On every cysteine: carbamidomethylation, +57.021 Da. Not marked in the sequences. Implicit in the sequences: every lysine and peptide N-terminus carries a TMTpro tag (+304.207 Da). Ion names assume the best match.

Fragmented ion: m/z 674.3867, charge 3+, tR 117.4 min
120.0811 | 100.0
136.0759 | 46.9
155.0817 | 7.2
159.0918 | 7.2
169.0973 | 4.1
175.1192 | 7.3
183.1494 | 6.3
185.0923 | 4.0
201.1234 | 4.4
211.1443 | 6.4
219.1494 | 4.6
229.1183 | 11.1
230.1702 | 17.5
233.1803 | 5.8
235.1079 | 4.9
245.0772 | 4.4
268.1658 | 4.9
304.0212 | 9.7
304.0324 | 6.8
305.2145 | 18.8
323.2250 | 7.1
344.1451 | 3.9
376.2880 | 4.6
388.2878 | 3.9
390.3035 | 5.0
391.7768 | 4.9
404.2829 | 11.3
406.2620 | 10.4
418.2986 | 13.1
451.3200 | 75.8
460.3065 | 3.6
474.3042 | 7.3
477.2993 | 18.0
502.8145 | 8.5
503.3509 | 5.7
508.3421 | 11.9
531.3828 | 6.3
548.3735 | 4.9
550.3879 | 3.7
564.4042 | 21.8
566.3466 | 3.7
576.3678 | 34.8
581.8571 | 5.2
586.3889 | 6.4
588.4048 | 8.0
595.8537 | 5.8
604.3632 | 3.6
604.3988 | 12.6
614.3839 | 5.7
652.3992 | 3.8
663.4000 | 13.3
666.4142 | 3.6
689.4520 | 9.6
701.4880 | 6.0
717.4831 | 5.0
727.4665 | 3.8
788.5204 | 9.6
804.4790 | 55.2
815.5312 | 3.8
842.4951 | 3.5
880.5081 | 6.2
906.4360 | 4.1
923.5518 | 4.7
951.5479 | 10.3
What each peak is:
y1	451.3200
y2	564.4042
y3	727.4665
y4	842.4951
b1	406.2620
b2	477.2993
b3	576.3678
b4	689.4520
b5	804.4790
b6	951.5479
a3	548.3735
a6	923.5518
internal-LD-CO	201.1234
internal-LD	229.1183
internal-ED	245.0772
internal-VED	344.1451
imm F	120.0811
imm Y	136.0759
cleaved tag	305.2145
Likeliest peptide: TAVLDFVEDYLK (prob. 0.99)
PTMs: only the fixed ones | Monoisotopic mass: 2020.1378 Da | Error: +0.2 ppm | Bond coverage: 10 of 11 | Species: Rattus norvegicus

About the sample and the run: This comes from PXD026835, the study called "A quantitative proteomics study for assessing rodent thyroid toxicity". The sample was prepared from Rattus norvegicus. Sample conditions: strain: Wistar (RjHan:WI), male; material: liver; fraction: 1. Peptides were generated by digestion with trypsin. The spectra come from Q Exactive HF, and fragmentation was by HCD.